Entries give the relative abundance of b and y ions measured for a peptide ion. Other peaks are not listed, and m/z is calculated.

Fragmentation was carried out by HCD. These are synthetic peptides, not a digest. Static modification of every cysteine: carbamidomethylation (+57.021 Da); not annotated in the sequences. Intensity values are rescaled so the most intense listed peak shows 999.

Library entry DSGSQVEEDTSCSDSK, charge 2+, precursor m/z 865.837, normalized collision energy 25
147.113 (int. 30) y(1),
203.066 (int. 40) b(2),
234.145 (int. 80) y(2),
260.088 (int. 30) b(3),
347.120 (int. 110) b(4),
349.172 (int. 20) y(3),
436.204 (int. 100) y(4),
475.178 (int. 220) b(5),
574.247 (int. 300) b(6),
596.234 (int. 100) y(5),
683.266 (int. 130) y(6),
692.780 (int. 60) y(12)^2+,
703.289 (int. 120) b(7),
736.296 (int. 50) y(13)^2+,
764.807 (int. 100) y(14)^2+,
784.314 (int. 130) y(7),
808.323 (int. 30) y(15)^2+,
832.332 (int. 50) b(8),
899.341 (int. 270) y(8),
947.359 (int. 30) b(9),
1028.384 (int. 410) y(9),
1048.406 (int. 60) b(10),
1157.426 (int. 999) y(10),
1256.495 (int. 430) y(11),
1382.501 (int. 20) b(13),
1384.553 (int. 70) y(12)

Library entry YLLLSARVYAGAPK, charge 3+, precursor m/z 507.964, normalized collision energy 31
147.113 (int. 50) y(1),
244.166 (int. 360) y(2),
277.155 (int. 210) b(2),
315.203 (int. 20) y(3),
372.224 (int. 20) y(4),
390.239 (int. 20) b(3),
443.261 (int. 20) y(5),
466.769 (int. 20) y(9)^2+,
510.285 (int. 170) y(10)^2+,
566.827 (int. 290) y(11)^2+,
606.325 (int. 10) y(6),
623.369 (int. 999) y(12)^2+,
679.911 (int. 230) y(13)^2+,
705.393 (int. 20) y(7),
861.494 (int. 20) y(8),
932.531 (int. 10) y(9),
1019.563 (int. 20) y(10)

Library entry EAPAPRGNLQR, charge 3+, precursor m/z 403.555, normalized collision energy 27
175.119 (int. 30) y(1),
201.087 (int. 30) b(2),
372.217 (int. 10) y(6)^2+,
420.744 (int. 939) y(7)^2+,
456.262 (int. 460) y(8)^2+,
504.789 (int. 999) y(9)^2+,
540.307 (int. 20) y(10)^2+,
587.326 (int. 10) y(5)

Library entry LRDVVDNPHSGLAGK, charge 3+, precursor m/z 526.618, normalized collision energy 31
147.113 (int. 624) y(1),
204.134 (int. 375) y(2),
275.171 (int. 187) y(3),
335.188 (int. 312) y(7)^2+,
383.714 (int. 770) y(8)^2+,
385.219 (int. 83) b(3),
406.717 (int. 62) b(7)^2+,
440.735 (int. 208) y(9)^2+,
445.277 (int. 166) y(5),
484.288 (int. 125) b(4),
498.249 (int. 83) y(10)^2+,
523.773 (int. 187) b(9)^2+,
532.309 (int. 708) y(6),
567.289 (int. 250) b(10)^2+,
583.356 (int. 104) b(5),
595.799 (int. 333) b(11)^2+,
652.341 (int. 416) b(12)^2+,
669.368 (int. 291) y(7),
687.860 (int. 333) b(13)^2+,
698.383 (int. 833) b(6),
716.371 (int. 458) b(14)^2+,
766.421 (int. 187) y(8),
812.426 (int. 999) b(7),
909.479 (int. 62) b(8)

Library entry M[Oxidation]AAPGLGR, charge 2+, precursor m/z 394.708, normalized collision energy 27
175.119 (int. 10) y(1),
219.080 (int. 440) b(2),
232.140 (int. 20) y(2),
250.153 (int. 120) y(5)^2+,
285.672 (int. 20) y(6)^2+,
290.117 (int. 240) b(3),
402.246 (int. 50) y(4),
499.299 (int. 999) y(5),
570.336 (int. 280) y(6),
641.373 (int. 100) y(7)

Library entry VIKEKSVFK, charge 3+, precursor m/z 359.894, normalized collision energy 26
147.113 (int. 210) y(1),
213.160 (int. 70) b(2),
240.644 (int. 10) y(4)^2+,
294.181 (int. 190) y(2),
299.700 (int. 10) b(5)^2+,
369.213 (int. 30) y(6)^2+,
393.250 (int. 60) y(3),
433.261 (int. 999) y(7)^2+,
470.297 (int. 30) b(4),
480.282 (int. 160) y(4),
489.803 (int. 909) y(8)^2+,
598.392 (int. 10) b(5),
608.377 (int. 140) y(5),
685.424 (int. 30) b(6),
737.419 (int. 519) y(6),
865.514 (int. 110) y(7)

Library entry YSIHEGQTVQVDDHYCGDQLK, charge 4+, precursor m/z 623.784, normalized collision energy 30
147.113 (int. 320) y(1),
251.103 (int. 75) b(2),
260.197 (int. 189) y(2),
388.255 (int. 75) y(3),
408.188 (int. 57) b(7)^2+,
458.712 (int. 94) b(8)^2+,
501.246 (int. 57) b(4),
510.732 (int. 302) y(8)^2+,
560.304 (int. 113) y(5),
568.245 (int. 264) y(9)^2+,
625.759 (int. 490) y(10)^2+,
675.293 (int. 867) y(11)^2+,
687.310 (int. 75) b(6),
720.334 (int. 264) y(6),
739.322 (int. 999) y(12)^2+,
777.022 (int. 75) y(20)^3+,
788.857 (int. 264) y(13)^2+,
815.368 (int. 415) b(7),
839.380 (int. 94) y(14)^2+,
883.398 (int. 358) y(7),
916.416 (int. 603) b(8),
1015.484 (int. 75) b(9),
1020.457 (int. 94) y(8),
1250.511 (int. 189) y(10)

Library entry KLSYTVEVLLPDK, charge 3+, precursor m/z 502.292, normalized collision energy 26
147.113 (int. 60) y(1),
236.642 (int. 20) y(4)^2+,
262.140 (int. 50) y(2),
293.184 (int. 40) y(5)^2+,
342.718 (int. 50) y(6)^2+,
359.193 (int. 999) y(3),
407.239 (int. 20) y(7)^2+,
411.224 (int. 90) b(7)^2+,
460.758 (int. 40) b(8)^2+,
472.277 (int. 509) y(4),
492.282 (int. 60) b(4),
585.361 (int. 579) y(5),
593.329 (int. 420) b(5),
684.429 (int. 420) y(6),
692.398 (int. 370) b(6),
813.472 (int. 440) y(7),
821.440 (int. 529) b(7),
912.540 (int. 30) y(8),
920.509 (int. 290) b(8),
1033.593 (int. 90) b(9)